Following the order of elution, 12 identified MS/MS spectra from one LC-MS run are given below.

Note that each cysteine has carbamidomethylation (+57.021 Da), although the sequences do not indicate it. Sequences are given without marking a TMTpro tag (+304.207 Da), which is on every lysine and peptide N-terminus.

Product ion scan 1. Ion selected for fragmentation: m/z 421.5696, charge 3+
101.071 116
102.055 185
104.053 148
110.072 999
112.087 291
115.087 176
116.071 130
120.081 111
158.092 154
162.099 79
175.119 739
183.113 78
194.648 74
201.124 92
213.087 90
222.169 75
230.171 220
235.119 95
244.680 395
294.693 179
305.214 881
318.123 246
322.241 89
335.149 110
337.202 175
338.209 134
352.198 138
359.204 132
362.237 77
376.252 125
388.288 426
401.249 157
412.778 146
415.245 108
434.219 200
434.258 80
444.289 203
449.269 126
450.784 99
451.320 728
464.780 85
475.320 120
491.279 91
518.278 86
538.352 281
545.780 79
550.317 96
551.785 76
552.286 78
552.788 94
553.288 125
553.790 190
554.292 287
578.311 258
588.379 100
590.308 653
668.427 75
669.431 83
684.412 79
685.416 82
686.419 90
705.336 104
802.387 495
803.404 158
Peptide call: RPDGVVCR
Estimated probability: 99%
What each peak is:
175.119: y1
335.149: y2
434.219: y3
590.308: y5
705.336: y6
802.387: y7
337.202: b3²⁺
415.245: b5²⁺
464.780: b6²⁺
158.092: y1-NH3
318.123: y2-NH3
112.087: imm R-NH3
305.214: tag ion

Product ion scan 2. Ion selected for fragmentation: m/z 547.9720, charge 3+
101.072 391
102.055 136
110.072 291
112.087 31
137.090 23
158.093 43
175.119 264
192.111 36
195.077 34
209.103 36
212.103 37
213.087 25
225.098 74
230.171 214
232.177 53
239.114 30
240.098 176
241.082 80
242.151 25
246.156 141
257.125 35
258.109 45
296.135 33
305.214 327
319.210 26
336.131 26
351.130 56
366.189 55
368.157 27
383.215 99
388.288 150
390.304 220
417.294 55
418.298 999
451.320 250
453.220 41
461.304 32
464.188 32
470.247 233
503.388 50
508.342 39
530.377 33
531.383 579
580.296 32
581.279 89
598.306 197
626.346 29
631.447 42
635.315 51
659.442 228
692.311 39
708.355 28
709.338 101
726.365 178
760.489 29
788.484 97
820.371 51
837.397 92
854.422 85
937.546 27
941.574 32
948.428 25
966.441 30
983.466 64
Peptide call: LLQEQQQSHAR
Estimated probability: 99%
What each peak is:
175.119: y1
246.156: y2
383.215: y3
192.111: y3²⁺
470.247: y4
598.306: y5
726.365: y6
854.422: y7
983.466: y8
418.298: b1
531.383: b2
659.442: b3
788.484: b4
158.093: y1-NH3
366.189: y3-NH3
453.220: y4-NH3
580.296: y5-H2O
581.279: y5-NH3
708.355: y6-H2O
709.338: y6-NH3
837.397: y7-NH3
966.441: y8-NH3
390.304: a1
503.388: a2
631.447: a3
760.489: a4
209.103: internal HA
225.098: internal SH
240.098: internal QE-H2O
242.151: internal LQ
257.125: internal QQ
258.109: internal QE
296.135: internal SHA
101.072: imm Q
102.055: imm E
110.072: imm H
112.087: imm R-NH3
305.214: tag ion

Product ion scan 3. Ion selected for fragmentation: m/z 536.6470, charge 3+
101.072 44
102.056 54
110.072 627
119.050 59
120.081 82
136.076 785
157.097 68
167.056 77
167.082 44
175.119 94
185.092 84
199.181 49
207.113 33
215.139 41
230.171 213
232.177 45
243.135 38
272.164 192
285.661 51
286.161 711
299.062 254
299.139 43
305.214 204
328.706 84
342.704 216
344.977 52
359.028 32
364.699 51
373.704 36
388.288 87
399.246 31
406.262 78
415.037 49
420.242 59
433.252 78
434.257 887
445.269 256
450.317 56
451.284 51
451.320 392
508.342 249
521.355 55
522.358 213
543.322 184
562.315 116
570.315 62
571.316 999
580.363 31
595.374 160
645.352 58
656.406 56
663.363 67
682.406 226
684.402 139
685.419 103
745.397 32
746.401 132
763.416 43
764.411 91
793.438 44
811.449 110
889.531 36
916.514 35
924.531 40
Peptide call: EHLLESSGK
Estimated probability: 99%
What each peak is:
451.320: y1
508.342: y2
595.374: y3
682.406: y4
811.449: y5
924.531: y6
434.257: b1
571.316: b2
286.161: b2²⁺
684.402: b3
342.704: b3²⁺
399.246: b4²⁺
793.438: y5-H2O
406.262: a1
543.322: a2
656.406: a3
215.139: internal LE-CO
243.135: internal LE
102.056: imm E
110.072: imm H
305.214: tag ion

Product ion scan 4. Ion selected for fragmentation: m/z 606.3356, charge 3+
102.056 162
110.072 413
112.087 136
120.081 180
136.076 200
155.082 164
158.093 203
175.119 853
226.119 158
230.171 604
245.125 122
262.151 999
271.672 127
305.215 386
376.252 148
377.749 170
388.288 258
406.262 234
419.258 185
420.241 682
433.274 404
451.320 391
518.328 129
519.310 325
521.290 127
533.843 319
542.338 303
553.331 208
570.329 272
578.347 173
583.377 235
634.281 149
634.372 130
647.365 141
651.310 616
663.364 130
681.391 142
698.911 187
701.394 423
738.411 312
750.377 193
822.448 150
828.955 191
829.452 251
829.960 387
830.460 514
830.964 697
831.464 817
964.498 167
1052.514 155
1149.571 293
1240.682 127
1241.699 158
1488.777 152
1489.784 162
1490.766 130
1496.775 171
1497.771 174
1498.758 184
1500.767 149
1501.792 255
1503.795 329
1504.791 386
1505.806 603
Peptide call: NVETEADKFR
Estimated probability: 90%
What each peak is:
175.119: y1
377.749: y3²⁺
419.258: b1
518.328: b2
647.365: b3
158.093: y1-NH3
102.056: imm E
112.087: imm R-NH3
120.081: imm F
305.215: tag ion

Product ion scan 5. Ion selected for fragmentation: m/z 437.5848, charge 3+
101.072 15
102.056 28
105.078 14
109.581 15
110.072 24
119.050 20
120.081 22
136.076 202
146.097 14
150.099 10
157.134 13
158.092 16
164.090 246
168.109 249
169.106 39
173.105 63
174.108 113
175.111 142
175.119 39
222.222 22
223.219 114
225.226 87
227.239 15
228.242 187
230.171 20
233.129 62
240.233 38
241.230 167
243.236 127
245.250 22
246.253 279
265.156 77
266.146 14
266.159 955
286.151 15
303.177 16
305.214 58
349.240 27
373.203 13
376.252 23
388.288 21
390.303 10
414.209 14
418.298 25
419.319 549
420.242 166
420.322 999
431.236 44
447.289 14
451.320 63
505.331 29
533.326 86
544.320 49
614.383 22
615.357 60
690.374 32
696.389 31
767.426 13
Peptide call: DIYALQQR
Estimated probability: 90%
What each peak is:
175.119: y1
303.177: y2
431.236: y3
544.320: y4
615.357: y5
420.242: b1
533.326: b2
696.389: b3
767.426: b4
158.092: y1-NH3
286.151: y2-NH3
414.209: y3-NH3
505.331: a2
101.072: imm Q
136.076: imm Y
305.214: tag ion

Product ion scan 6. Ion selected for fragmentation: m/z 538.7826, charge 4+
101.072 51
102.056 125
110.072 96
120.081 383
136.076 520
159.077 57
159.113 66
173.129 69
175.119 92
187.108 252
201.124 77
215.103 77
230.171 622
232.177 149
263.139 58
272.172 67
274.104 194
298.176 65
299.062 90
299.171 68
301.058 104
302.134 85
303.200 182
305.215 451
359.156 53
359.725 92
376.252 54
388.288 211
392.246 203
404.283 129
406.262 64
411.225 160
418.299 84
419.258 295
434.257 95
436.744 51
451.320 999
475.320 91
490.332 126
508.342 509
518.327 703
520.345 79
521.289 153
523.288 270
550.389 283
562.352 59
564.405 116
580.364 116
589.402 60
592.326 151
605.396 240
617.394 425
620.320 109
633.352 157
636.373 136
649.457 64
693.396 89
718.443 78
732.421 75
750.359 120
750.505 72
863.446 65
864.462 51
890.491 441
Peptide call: SMLGSDSSVTDYPGK
Estimated probability: 99%
What each peak is:
451.320: y1
508.342: y2
605.396: y3
303.200: y3²⁺
392.246: b1
523.288: b2
636.373: b3
693.396: b4
490.332: y2-H2O
750.359: y12-NH3²⁺
136.076: imm Y
305.215: tag ion

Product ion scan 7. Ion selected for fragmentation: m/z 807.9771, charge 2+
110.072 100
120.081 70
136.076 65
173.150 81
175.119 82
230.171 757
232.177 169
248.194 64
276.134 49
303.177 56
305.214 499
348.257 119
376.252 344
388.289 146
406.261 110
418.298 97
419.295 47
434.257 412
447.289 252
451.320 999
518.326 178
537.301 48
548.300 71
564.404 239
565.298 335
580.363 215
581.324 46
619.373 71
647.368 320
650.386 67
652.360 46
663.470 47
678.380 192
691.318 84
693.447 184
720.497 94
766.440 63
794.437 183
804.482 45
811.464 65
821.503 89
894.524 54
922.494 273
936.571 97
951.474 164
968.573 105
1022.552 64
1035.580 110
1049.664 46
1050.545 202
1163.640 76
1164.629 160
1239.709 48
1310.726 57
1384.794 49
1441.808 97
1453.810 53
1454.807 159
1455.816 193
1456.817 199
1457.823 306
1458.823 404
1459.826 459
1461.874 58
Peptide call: AAAEFQLEK
Estimated probability: 90%
What each peak is:
451.320: y1
580.363: y2
693.447: y3
821.503: y4
968.573: y5
376.252: b1
447.289: b2
518.326: b3
647.368: b4
794.437: b5
922.494: b6
1035.580: b7
1164.629: b8
804.482: y4-NH3
348.257: a1
419.295: a2
619.373: a4
766.440: a5
120.081: imm F
305.214: tag ion

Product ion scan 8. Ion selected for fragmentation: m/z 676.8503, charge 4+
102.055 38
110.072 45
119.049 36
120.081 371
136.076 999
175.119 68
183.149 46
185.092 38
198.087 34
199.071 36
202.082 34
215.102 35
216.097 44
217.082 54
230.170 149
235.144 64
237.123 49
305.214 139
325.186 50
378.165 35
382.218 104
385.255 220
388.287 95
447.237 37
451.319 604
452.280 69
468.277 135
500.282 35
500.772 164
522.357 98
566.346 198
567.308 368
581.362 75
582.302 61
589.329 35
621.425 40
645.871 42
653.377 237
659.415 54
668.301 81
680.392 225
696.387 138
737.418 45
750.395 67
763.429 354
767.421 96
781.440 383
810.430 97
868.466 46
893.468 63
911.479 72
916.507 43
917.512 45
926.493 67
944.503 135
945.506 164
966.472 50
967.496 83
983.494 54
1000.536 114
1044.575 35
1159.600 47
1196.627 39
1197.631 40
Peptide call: YLDNTFEGPSLYPEDHAK
Estimated probability: 99%
What each peak is:
451.319: y1
522.357: y2
659.415: y3
1000.536: y6
500.772: y6²⁺
582.302: y7²⁺
468.277: b1
581.362: b2
696.387: b3
810.430: b4
911.479: b5
750.395: y11-H2O²⁺
893.468: b5-H2O
185.092: internal PS
198.087: internal NT-H2O
216.097: internal NT
378.165: internal TFE
102.055: imm E
110.072: imm H
120.081: imm F
136.076: imm Y
305.214: tag ion
Likely also present: FDITYVDTNSDK (3+, m/z 676.03): y2 566.346, b2 567.308, y3 653.377, b3 680.392, y4 767.421, b4 781.440, y5 868.466, b5 944.503, y6 983.494

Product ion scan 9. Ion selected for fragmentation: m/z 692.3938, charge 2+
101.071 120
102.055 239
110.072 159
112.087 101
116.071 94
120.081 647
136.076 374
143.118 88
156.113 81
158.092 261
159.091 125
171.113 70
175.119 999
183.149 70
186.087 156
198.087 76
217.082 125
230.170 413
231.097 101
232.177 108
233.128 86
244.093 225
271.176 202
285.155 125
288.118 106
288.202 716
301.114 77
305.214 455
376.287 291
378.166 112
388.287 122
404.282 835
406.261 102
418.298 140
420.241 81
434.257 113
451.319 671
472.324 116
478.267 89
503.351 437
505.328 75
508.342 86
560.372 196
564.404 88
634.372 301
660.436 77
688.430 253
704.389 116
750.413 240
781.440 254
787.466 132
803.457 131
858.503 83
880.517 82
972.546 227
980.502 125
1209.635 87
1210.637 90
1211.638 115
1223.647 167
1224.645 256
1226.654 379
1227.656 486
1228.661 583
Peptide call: VTEFVSELR
Estimated probability: 99%
What each peak is:
175.119: y1
288.202: y2
750.413: y6
980.502: y8
404.282: b1
505.328: b2
634.372: b3
781.440: b4
158.092: y1-NH3
271.176: y2-NH3
376.287: a1
378.166: internal TEF
102.055: imm E
112.087: imm R-NH3
120.081: imm F
305.214: tag ion

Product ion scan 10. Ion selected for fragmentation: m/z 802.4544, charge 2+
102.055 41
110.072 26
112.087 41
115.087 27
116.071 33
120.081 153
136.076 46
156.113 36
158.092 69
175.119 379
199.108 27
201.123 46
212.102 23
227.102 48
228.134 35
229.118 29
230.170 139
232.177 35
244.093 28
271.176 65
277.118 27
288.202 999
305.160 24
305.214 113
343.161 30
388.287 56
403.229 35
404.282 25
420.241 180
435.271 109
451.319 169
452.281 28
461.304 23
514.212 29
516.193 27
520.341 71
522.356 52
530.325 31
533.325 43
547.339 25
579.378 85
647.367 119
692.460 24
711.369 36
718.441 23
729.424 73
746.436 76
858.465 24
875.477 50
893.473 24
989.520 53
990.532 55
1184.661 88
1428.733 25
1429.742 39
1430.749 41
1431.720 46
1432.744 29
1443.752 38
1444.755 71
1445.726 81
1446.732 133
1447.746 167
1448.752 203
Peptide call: DINVENLVDLR
Estimated probability: 99%
What each peak is:
175.119: y1
288.202: y2
403.229: y3
729.424: y6
858.465: y7
1184.661: y10
420.241: b1
533.325: b2
647.367: b3
746.436: b4
875.477: b5
989.520: b6
158.092: y1-NH3
271.176: y2-NH3
718.441: a4
201.123: internal VE-CO
228.134: internal IN
229.118: internal VE
244.093: internal EN
343.161: internal NVE
102.055: imm E
112.087: imm R-NH3
305.214: tag ion
990.532: b6 iso1

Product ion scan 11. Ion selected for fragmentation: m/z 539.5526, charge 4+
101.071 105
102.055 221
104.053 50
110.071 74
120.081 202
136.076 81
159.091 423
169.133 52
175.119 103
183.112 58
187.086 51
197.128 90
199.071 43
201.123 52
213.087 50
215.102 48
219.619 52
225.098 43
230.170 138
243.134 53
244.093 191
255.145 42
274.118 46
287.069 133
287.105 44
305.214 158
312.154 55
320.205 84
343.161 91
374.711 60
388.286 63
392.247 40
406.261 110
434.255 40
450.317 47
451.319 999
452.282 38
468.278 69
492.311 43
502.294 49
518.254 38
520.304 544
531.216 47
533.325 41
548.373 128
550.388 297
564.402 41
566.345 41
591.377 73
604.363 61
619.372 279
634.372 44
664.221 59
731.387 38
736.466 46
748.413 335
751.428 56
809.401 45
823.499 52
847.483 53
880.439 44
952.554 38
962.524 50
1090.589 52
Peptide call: TNVEVDQIESWVK
Estimated probability: 99%
What each peak is:
451.319: y1
550.388: y2
736.466: y3
823.499: y4
406.261: b1
520.304: b2
619.372: b3
748.413: b4
847.483: b5
502.294: b2-H2O
731.387: b4-NH3
492.311: a2
591.377: a3
215.102: internal VD
243.134: internal IE
244.093: internal DQ
274.118: internal SW
343.161: internal NVE
101.071: imm Q
102.055: imm E
159.091: imm W
305.214: tag ion

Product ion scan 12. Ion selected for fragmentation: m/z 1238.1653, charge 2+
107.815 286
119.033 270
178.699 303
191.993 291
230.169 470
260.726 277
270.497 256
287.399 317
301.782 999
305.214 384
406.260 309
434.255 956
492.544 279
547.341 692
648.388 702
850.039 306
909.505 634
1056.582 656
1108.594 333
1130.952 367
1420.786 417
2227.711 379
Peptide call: EITFNFPTIDKLDGQE
Estimated probability: 90%
What each peak is:
1108.594: y7
434.255: b1
547.341: b2
648.388: b3
909.505: b5
1056.582: b6
406.260: a1
305.214: tag ion

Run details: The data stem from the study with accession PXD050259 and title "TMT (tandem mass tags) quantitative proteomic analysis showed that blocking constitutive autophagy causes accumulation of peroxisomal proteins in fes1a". Organism of origin: Arabidopsis thaliana. Nine-day-old seedlings were lysed in SDT buffer, digested with trypsin by FASP, and 100 µg peptides per sample were TMT-labelled. The pooled peptides were fractionated and analysed by LC-MS/MS on a Q Exactive HF. Proteolysis: trypsin. MS instrument: Q Exactive HF | fragmentation: HCD.